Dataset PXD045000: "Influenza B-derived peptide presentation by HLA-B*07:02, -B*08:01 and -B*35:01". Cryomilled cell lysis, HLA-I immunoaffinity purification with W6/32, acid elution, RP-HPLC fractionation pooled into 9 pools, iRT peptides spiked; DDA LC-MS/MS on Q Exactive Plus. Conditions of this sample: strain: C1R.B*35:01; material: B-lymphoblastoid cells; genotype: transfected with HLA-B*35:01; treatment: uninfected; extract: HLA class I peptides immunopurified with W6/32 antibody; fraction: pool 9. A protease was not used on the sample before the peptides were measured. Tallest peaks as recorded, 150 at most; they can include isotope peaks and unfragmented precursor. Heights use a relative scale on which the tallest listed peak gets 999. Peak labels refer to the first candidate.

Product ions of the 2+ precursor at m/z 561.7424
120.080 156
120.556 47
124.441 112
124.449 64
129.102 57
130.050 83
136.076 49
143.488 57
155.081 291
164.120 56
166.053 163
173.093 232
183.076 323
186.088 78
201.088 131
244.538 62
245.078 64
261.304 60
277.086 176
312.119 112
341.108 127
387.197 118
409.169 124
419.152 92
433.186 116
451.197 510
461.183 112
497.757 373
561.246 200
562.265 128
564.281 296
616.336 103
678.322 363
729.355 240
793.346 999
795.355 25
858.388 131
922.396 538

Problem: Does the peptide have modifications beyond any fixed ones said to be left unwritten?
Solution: Yes, list oxidation on M9.

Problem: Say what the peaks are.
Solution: 166.053 -> y1; 173.093 -> a2; 183.076 -> b2-18; 201.088 -> b2; 245.078 -> internal-ED; 277.086 -> y2-18; 312.119 -> b3-18; 387.197 -> y3-64; 433.186 -> y3-18; 451.197 -> y3; 564.281 -> y4; 678.322 -> y5; 729.355 -> y6-64; 793.346 -> y6; 922.396 -> y7

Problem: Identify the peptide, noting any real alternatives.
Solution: EAEDNIREM[Oxidation] (99%)

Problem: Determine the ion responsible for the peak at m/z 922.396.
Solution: The signal at m/z 922.396 corresponds to y7, namely the last 7 residues (EDNIREM), charge 1+.